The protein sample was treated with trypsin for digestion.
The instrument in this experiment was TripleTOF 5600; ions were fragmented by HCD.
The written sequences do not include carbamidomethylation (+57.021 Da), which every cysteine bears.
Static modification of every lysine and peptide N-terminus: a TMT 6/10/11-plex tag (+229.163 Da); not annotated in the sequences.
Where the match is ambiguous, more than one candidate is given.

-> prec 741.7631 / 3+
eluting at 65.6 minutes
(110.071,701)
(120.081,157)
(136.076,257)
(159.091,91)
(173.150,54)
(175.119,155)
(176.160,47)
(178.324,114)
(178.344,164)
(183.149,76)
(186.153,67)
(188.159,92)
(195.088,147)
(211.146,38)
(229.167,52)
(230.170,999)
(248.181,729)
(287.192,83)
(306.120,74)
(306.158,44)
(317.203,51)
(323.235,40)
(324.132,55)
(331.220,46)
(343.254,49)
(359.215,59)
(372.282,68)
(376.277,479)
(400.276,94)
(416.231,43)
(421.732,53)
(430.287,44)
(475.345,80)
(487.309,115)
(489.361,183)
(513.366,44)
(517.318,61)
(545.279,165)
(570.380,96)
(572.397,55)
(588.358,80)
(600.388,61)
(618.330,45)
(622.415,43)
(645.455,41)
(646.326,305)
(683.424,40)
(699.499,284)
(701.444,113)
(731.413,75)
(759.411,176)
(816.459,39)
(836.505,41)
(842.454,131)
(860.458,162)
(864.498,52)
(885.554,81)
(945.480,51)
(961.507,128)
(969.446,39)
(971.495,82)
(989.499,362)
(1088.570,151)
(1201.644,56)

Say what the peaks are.
y1 +K 376.277; y2 +I 489.361; y4 +PI 699.499; b1 +E 359.215; b2 +G 416.231; b3 +E 545.279; b4 +T 646.326; b5 +I 759.411; b6 +T 860.458; b7 +E 989.499; b8 +V 1088.570; b9 +I 1201.644; b6-18 842.454; b7-18 971.495; a1 331.220; a4 618.330; a5 731.413; a7 961.507; internal PI-28 183.149; internal HG 195.088; internal PI 211.146; internal HGE-18 306.120; internal HGE 324.132; immonium H 110.071; whole tag 230.170

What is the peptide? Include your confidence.
EGETITEVIHGEPIIK [99%]

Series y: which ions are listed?
y1, y2 and y4.